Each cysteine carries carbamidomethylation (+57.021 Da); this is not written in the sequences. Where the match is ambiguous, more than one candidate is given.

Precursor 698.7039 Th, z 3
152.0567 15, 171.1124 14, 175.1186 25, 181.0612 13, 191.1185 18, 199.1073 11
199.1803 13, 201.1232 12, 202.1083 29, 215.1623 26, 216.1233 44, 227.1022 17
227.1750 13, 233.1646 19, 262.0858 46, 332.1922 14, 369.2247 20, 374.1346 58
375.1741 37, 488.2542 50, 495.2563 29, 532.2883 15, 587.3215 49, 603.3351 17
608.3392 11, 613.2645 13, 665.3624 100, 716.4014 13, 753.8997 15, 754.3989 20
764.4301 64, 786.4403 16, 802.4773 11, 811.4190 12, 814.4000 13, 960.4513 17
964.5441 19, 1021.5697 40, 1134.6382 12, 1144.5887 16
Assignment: TPFELPEFIAM(ox)TGIDKIR - probable
PTMs: oxidation on M11; Elemental formula: C96H152N22O28S; Cleavages seen: 5 of 17; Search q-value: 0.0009
Assignments:
- y1+, 175.1186
- y7+, 802.4773
- y13++, 753.8997
- b2+, 199.1073
- b7+, 814.4000
- a2+, 171.1124
- y13++ M+1, 754.3989

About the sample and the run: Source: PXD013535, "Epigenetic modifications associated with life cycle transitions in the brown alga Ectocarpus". This sample is of Ectocarpus siliculosus origin. The sample: strain: Ec32; material: histones from isolated nuclei; extract: acid-extracted histones, SDS-PAGE gel band, protease digest. The protease here was trypsin. Note that the data were acquired on Q Exactive HF-X with HCD fragmentation.